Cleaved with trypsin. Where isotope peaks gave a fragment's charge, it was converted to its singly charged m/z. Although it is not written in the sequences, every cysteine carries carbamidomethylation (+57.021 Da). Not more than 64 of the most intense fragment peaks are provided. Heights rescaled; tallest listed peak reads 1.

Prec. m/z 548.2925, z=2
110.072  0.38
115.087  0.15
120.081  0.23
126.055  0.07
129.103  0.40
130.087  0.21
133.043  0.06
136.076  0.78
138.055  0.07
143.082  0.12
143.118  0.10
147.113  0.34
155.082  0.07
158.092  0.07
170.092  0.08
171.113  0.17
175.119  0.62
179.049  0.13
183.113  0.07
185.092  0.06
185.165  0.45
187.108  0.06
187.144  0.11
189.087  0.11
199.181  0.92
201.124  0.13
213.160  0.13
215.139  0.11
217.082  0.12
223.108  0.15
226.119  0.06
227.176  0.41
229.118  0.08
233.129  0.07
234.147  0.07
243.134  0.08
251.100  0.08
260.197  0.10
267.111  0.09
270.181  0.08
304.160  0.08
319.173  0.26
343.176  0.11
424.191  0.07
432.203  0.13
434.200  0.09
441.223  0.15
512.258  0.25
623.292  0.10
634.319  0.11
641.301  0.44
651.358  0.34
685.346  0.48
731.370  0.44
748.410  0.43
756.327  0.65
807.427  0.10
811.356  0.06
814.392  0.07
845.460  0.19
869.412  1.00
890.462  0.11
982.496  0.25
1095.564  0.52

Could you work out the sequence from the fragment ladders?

With a charge of 2+, the precursor at m/z 548.2925 amounts to 1094.570 Da as a neutral molecule.

y ladder as read from the C-terminus, with water plus a proton (19.018) as the base:
y1 175.119: +156.101 = R
y2 304.160: +129.041 = E
y3 441.223: +137.063 = H
y4 512.258: +71.035 = A
y5 641.301: +129.043 = E
y6 756.327: +115.026 = D
y7 869.412: +113.085 = L/I
y8 982.496: +113.084 = L/I
From the last y ion to the intact peptide (MH+): 113.08 = L/I

Record: peptide ILLDEAHER, matched; mass 1094.572 Da, calculated. The steps do not tell L from I, so the letters chosen there are not shown by the ladders.

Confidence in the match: 99%
Matched peaks:
175.119 y1
304.160 y2
441.223 y3
512.258 y4
641.301 y5
756.327 y6
869.412 y7
982.496 y8
227.176 b2
158.092 y1-NH3
424.191 y3-NH3
623.292 y5-H2O
199.181 a2
110.072 H immonium